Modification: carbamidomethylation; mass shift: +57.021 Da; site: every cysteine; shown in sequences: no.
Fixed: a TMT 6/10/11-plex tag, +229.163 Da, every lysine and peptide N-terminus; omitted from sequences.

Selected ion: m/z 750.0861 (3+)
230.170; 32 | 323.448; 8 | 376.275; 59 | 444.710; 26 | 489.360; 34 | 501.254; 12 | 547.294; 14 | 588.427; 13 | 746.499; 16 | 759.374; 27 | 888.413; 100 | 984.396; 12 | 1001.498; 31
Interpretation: DTTPDELLSAVMSAVIK (confident, 99%)
Calculated mass: 2247.2438 Da | Bonds covered: 8 of 16 | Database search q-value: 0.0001 | Observed mass: 2247.236 Da | Stretches of unproven order: D1-T3, P4-D5, L8-M12, S13-A14
Fragment assignments:
tag ion: 230.17
y(1): 376.28
y(2): 489.36
b(3): 547.29
y(3): 588.43
y(5): 746.50
b(5): 759.37
b(6): 888.41
b(7): 1001.50

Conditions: Origin (species): Danio rerio. Conditions of this sample: material: liver; time: 21 days exposure. Proteolytic enzyme: trypsin. The mass spectrometer was Q Exactive.